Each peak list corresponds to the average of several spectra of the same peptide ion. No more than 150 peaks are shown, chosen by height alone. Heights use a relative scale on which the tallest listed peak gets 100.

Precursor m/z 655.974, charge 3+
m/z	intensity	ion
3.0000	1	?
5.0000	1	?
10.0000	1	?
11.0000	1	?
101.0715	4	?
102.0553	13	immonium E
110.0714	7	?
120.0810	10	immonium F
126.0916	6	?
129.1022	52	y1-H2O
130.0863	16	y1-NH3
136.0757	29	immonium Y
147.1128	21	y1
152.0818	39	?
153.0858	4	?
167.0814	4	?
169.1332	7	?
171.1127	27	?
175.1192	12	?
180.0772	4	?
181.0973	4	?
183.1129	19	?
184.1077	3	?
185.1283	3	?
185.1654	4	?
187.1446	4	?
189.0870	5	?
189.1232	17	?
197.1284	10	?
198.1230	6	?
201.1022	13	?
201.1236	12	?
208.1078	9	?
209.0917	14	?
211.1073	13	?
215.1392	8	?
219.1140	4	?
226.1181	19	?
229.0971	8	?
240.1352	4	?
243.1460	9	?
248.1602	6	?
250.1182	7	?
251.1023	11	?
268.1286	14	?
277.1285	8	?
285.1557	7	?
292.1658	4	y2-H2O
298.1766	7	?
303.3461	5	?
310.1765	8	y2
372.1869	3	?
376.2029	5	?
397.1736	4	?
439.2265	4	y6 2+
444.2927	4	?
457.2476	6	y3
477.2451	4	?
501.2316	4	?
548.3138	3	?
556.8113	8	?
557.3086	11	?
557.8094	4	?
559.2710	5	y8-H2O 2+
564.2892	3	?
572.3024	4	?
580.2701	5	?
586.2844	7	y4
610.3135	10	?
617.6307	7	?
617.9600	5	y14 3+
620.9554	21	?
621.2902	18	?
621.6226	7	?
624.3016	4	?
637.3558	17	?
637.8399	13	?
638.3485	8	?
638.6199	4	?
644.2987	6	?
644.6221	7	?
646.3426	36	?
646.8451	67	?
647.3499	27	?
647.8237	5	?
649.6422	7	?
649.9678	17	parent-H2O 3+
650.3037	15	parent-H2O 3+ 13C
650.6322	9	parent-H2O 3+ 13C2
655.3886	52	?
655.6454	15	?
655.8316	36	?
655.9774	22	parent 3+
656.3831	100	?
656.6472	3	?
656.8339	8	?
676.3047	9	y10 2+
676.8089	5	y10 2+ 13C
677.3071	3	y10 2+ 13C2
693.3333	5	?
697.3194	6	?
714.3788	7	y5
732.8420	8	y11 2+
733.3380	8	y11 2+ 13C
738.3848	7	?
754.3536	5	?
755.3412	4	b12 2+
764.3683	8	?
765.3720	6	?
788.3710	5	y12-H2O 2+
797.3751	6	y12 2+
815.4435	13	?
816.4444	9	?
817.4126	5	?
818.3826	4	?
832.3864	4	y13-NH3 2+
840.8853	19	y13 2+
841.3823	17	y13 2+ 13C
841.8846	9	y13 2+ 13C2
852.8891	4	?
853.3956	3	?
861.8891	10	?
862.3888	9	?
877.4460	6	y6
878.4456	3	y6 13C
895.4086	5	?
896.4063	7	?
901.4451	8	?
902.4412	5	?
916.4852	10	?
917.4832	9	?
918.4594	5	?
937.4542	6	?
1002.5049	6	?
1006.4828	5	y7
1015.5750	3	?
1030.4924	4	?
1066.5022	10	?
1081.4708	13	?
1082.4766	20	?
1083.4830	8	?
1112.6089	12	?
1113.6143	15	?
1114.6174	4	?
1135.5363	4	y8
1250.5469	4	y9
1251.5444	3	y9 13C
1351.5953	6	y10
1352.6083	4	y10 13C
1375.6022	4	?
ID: NK(carb)SEITDEEYKEFYK (probable); (carb)-NKSEITDEEYKEFYK (unlikely)
The fragments leave the site open.
Chemical formula: C87H128N20O32
Calculated monoisotopic mass: 1964.9004 Da
Explained intensity: 25%
Backbone bonds with an ion: 14 of 14
Source protein: Chaperone protein HtpG (htpG, P0A6Z3)
Position in protein: 237-251

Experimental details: The specimen is from Escherichia coli. The method of fragmentation was HCD.